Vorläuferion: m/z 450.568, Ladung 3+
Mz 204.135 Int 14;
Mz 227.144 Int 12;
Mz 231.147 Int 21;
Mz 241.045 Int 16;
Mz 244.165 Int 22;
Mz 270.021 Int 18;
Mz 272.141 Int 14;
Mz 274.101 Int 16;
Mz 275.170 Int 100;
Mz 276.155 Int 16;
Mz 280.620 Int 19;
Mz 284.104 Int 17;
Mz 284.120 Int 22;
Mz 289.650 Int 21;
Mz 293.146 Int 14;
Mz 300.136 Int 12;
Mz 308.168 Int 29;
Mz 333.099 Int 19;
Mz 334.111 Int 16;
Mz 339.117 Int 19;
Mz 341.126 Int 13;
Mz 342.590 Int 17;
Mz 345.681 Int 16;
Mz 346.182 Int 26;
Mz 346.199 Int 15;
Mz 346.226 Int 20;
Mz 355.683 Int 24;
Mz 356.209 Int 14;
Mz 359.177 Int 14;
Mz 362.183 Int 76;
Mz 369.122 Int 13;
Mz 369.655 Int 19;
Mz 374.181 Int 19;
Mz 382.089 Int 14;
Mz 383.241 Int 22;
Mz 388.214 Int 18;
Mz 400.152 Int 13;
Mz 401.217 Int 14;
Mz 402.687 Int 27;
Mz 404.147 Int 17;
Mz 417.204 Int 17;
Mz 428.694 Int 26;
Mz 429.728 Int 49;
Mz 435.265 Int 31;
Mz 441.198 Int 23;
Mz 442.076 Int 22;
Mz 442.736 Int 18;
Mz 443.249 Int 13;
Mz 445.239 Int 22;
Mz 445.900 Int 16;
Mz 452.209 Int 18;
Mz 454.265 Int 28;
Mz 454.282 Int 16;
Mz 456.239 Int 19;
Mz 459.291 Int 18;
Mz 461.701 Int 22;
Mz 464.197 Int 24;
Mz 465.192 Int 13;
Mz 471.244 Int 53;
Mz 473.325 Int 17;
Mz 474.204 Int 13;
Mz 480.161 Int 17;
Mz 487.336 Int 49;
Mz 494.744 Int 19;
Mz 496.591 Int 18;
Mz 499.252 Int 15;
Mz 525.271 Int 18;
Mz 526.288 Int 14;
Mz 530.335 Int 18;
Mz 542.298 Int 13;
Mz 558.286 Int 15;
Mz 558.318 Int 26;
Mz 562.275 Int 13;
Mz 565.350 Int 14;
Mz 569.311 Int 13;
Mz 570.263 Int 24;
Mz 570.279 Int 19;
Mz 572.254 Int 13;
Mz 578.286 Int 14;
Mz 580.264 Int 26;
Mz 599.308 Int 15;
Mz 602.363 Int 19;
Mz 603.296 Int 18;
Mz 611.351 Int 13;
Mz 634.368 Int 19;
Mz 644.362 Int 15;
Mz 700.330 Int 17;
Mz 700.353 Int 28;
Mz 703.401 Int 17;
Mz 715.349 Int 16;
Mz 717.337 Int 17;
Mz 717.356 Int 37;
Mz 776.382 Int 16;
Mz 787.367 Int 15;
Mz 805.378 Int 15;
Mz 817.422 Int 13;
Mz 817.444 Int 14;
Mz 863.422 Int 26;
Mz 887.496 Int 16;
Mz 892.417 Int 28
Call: no reliable match
Precursor neutral mass: 1348.682 Da

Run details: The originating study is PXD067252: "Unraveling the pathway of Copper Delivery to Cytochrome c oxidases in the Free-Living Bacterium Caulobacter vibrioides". Sample from Caulobacter vibrioides NA1000. Sample conditions: strain: NA1000; material: whole cells. The sample was digested using trypsin. Data were collected on timsTOF Pro.